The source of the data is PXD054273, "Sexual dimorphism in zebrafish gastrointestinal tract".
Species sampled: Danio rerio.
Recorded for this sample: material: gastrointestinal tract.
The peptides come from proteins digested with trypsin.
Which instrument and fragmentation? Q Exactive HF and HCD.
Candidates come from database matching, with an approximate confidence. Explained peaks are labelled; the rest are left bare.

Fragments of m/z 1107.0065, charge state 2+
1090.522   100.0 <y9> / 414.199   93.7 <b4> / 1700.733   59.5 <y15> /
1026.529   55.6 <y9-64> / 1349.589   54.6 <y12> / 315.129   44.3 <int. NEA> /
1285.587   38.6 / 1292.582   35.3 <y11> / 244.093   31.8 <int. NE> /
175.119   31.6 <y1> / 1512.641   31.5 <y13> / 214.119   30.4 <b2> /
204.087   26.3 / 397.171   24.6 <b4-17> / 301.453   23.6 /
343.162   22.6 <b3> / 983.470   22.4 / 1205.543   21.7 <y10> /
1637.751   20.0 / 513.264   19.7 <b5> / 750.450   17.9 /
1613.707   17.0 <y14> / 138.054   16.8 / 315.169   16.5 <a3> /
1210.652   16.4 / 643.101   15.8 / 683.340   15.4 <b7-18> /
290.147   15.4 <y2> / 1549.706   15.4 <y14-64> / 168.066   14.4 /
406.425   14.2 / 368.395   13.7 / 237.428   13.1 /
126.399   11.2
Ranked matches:
  VNEAVSTYGSDPDM[Oxidation]TNLLDR (95%)
  VNEAVSTYGSDP[Oxidation]DMTNLLDR (5%)
Mods: oxidation on M14 | Bond coverage: 12 of 19 | Protein: Carboxypeptidase B (cpb1, F1QJN9) | Location: 189-208 | Observed mass: 2211.998 Da | Order not shown by the fragments: V1-N2, P12-L18